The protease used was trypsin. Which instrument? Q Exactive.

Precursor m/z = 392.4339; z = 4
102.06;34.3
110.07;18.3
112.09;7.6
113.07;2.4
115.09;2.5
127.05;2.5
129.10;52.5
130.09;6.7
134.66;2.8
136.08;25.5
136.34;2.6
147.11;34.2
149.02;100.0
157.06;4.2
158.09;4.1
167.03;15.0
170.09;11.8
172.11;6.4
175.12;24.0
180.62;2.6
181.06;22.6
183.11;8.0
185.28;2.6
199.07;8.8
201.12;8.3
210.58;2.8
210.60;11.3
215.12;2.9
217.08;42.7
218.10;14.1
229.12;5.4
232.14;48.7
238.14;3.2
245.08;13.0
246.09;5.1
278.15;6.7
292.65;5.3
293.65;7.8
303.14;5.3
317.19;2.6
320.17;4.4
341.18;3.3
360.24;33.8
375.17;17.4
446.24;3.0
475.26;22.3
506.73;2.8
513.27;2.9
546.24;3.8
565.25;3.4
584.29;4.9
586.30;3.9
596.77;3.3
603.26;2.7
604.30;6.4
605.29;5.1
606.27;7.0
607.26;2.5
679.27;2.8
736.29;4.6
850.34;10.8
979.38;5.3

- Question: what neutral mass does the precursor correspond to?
  1565.706 Da = 4 × (m/z − 1.00728).

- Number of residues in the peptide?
  Number of residues: 13.

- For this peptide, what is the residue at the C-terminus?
  That is arginine (R).

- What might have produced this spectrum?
  LDEYRDGNEDKGR - very high

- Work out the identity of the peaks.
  [(102.06, "E immonium"), (112.09, "R-NH3 immonium"), (136.08, "Y immonium"), (158.09, "y1-NH3+"), (172.11, "y3-NH3++"), (175.12, "y1+"), (180.62, "y3++"), (201.12, "a2+"), (215.12, "y2-NH3+"), (229.12, "b2+"), (232.14, "y2+"), (238.14, "y4++"), (293.65, "y5-H2O++"), (303.14, "y10++++"), (360.24, "y3+"), (475.26, "y4+"), (586.30, "y5-H2O+"), (596.77, "y10-NH3++"), (604.30, "y5+"), (605.29, "y10++")]